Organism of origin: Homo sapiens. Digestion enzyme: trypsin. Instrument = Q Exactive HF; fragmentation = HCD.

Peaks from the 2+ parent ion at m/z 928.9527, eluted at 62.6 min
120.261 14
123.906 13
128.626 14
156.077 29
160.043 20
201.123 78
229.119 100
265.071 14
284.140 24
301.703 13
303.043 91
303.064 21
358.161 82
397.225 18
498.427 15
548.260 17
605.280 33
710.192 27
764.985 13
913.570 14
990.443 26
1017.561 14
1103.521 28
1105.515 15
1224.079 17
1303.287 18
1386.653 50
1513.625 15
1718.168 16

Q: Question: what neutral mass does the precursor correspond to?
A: 1855.891 Da; that is (m/z − 1.00728) times 2.

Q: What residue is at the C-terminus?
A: Histidine, written H.

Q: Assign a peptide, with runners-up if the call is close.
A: DLELPWLEQQGPASHH (0.99)

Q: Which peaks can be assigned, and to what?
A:
156.077  y1
201.123  a2
229.119  b2
284.140  int. PW
358.161  b3
397.225  int. LPW
548.260  y5
605.280  y6
990.443  y9
1103.521  y10
1386.653  y12